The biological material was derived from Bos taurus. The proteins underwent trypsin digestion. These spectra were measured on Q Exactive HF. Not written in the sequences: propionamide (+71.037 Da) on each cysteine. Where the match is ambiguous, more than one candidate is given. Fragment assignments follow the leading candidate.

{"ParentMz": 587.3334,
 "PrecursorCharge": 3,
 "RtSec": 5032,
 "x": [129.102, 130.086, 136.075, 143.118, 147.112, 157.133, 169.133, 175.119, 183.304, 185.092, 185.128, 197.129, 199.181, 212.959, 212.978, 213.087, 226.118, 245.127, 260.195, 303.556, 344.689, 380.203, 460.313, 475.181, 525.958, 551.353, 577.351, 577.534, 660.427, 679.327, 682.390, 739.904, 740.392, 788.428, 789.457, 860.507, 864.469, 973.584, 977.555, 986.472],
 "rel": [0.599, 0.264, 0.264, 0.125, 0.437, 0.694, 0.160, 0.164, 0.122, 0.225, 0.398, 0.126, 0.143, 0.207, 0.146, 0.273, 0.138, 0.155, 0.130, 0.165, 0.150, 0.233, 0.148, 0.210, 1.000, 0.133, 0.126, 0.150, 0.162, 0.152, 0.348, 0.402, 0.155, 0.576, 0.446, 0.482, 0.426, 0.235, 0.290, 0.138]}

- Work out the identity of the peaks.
  129.102 y1-H2O, 130.086 y1-NH3, 147.112 y1, 157.133 a2, 185.092 PD-CO internal, 185.128 b2, 213.087 PD internal, 260.195 y2, 460.313 y4, 475.181 PDFD internal, 525.958 y14+++, 551.353 y10++, 660.427 y6, 682.390 y12++, 739.904 y13++, 788.428 y14++, 789.457 y7, 860.507 y8, 973.584 y9

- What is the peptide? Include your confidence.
  LAPDFDKIAESLSLLK, 99%